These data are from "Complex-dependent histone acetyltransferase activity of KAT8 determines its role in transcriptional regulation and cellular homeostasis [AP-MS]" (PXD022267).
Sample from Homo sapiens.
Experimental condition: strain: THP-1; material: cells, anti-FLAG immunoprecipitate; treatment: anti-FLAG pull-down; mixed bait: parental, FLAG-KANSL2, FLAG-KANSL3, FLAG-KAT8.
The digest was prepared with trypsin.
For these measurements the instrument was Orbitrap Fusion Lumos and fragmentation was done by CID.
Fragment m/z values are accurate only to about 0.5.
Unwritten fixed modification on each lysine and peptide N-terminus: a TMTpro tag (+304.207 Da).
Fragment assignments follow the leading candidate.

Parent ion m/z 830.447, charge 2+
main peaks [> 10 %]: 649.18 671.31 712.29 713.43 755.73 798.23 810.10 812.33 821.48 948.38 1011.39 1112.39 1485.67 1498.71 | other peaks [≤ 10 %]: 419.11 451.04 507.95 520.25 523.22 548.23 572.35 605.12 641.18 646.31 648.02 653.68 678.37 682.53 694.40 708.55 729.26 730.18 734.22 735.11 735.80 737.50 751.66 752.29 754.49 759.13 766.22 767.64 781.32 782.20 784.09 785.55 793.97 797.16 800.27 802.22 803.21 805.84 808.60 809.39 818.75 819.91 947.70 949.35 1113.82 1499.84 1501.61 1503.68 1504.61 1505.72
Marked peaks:
712.29,y6
1011.39,y9 +PSD
1112.39,y10 +T
419.11,b1 +N
548.23,b2 +E
649.18,b3 +T
948.38,b6 +PSD
1485.67,b11
694.40,y6-H2O
729.26,b4-NH3
520.25,a2
821.48,prec-H2O^2
713.43,y6+i
949.35,b6+i
Sequence: NETPSDPVIIDR, strong
PTMs: only the fixed ones; Elemental formula: C65[13C]7H119N17[15N]2O25; Calculated monoisotopic mass: 1658.8800 Da; Intensity explained: 42%; Backbone bonds with an ion: 5 of 11; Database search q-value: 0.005; Residues whose order the peaks leave open: P4-D6, P7-D11